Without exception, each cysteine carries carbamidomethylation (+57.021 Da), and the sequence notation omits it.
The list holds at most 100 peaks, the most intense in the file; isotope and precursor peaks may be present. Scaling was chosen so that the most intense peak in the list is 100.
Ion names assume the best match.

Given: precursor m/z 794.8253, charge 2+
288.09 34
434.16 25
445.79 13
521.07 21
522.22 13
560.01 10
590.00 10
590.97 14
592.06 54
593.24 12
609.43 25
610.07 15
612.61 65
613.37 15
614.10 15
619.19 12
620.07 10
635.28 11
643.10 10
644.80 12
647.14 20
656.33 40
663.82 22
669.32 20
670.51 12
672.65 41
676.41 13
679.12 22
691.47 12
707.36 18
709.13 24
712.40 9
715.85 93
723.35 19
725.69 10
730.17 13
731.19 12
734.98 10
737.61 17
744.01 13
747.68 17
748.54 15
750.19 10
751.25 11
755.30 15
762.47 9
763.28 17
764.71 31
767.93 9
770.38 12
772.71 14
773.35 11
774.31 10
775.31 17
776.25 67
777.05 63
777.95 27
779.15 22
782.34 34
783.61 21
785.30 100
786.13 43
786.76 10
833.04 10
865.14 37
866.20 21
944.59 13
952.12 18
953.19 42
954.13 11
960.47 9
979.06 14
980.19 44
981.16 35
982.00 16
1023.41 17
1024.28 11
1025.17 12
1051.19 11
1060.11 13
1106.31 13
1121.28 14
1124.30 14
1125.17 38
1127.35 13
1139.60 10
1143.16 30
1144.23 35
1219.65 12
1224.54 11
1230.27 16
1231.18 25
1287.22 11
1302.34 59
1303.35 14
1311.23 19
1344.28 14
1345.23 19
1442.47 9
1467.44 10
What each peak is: y4 = 434.16, y5 = 521.07, y6 = 592.06, y8 = 865.14, y9 = 980.19, y10 = 1143.16, y11 = 1230.27, y12 = 1287.22, y13 = 1344.28, y13^2 = 672.65, b5 = 445.79, b14 = 1442.47, b6-H2O = 590.97, b9-H2O = 979.06, y6 iso1 = 593.24, y8 iso1 = 866.20, y9 iso1 = 981.16
Rank 1: DEGGSYDSWASTGEK [almost certain, 99%]
Matched intensity: 19%
Bond coverage: 10 of 14
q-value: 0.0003
Protein match: Acetyl-CoA carboxylase (KP509_39G027900, A0A8T2Q013)
Protein positions: 401-415
Order not shown by the fragments: D1-E2, S8-W9, T12-E14

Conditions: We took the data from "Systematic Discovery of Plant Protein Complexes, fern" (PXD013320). The analysed material came from Ceratopteris richardii. Sample details: run type: fraction series; material: frond extract; extract: native extract, size exclusion chromatography. Proteins were digested with trypsin. Which instrument? Orbitrap Fusion. MS2 resolution: low (0.5 m/z tolerance).